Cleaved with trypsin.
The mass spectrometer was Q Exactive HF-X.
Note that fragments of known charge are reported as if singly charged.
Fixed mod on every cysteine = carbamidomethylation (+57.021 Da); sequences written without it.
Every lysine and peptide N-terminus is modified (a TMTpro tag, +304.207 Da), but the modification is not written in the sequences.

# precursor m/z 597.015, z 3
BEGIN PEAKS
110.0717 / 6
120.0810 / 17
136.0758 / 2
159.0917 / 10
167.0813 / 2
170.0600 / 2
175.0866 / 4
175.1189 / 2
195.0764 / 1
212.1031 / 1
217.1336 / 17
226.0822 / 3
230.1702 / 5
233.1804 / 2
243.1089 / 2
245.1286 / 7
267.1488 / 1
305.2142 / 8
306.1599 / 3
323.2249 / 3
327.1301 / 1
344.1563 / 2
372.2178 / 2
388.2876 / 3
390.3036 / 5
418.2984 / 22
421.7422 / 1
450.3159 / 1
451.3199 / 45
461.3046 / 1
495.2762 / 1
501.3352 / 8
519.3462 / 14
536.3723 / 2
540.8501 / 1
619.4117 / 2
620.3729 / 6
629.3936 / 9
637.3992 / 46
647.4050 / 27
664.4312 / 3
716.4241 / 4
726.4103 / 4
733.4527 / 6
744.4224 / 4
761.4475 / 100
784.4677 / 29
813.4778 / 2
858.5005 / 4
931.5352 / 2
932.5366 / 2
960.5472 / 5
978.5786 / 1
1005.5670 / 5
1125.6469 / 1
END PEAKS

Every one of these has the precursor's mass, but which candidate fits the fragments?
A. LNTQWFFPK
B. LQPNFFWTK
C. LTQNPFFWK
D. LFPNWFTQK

C, which is LTQNPFFWK. How many b and y ions match? 3 for A, 2 for B, 10 for C and 2 for D.

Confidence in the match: 99%
Annotation:
  120.0810 Imm-F
  159.0917 Imm-W
  212.1031 int NP
  217.1336 int PF-CO
  243.1089 int QN
  245.1286 int PF
  305.2142 cleaved tag
  344.1563 int TQN
  390.3036 a1
  418.2984 b1
  451.3199 y1
  501.3352 b2-H2O
  519.3462 b2
  619.4117 a3
  620.3729 y2-NH3
  629.3936 b3-H2O
  637.3992 y2
  647.4050 b3
  733.4527 a4
  744.4224 b4-NH3
  761.4475 b4
  784.4677 y3
  858.5005 b5
  931.5352 y4
  1005.5670 b6